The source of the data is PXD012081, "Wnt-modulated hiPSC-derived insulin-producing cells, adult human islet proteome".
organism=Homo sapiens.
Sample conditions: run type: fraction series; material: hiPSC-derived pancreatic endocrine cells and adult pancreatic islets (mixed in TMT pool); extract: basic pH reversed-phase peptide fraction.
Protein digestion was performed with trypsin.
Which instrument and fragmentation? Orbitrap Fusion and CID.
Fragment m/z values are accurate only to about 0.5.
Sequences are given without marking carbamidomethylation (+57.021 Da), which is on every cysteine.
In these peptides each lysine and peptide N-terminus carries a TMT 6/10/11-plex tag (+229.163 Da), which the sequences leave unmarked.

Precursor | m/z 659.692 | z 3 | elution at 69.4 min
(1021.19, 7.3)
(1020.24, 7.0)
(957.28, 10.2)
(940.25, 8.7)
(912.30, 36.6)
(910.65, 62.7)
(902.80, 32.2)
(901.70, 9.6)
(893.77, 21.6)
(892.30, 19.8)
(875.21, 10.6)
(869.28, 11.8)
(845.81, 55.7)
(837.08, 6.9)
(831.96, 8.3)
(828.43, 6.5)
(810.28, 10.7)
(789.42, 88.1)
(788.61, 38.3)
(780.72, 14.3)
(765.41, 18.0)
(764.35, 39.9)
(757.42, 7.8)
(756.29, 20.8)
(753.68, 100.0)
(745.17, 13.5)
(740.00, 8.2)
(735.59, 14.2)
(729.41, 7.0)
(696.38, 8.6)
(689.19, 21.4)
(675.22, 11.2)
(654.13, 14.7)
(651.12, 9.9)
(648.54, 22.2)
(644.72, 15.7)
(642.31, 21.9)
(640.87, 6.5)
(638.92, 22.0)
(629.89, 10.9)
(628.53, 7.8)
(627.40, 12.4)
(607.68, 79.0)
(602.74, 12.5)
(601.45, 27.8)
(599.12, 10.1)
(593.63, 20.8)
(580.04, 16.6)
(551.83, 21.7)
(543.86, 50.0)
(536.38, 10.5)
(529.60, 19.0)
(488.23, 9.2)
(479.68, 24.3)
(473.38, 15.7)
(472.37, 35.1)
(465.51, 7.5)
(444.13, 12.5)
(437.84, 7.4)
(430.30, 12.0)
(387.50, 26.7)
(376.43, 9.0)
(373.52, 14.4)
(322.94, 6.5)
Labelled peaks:
m/z 472.37: y4+
m/z 601.45: y5+ +E
m/z 764.35: y6+ +Y
m/z 892.30: y7+ +Q
m/z 602.74: y10++ +LAQ
m/z 810.28: y13++ +REE
m/z 322.94: b3++ +ERE
m/z 607.68: b8++
m/z 689.19: b9++ +Y
m/z 753.68: b10++ +E
m/z 788.61: b11++ +A
m/z 845.81: b12++ +I
m/z 437.84: y7-H2O++
m/z 627.40: b3-NH3+
m/z 756.29: b4-NH3+
m/z 757.42: b4-NH3+ 13C
m/z 765.41: y6+ 13C
Best candidate: EREELAQQYEAILR [almost certain, 99%]
Modifications: only the fixed ones
Chemical formula: C83[13C]4H142N23[15N]O28
Matched intensity: 39%
Backbone bonds with an ion: 9 of 13
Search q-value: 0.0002
Precursor neutral mass: 1976.054 Da
Stretches of unproven order: R2-E3, L5-Q7, L13-R14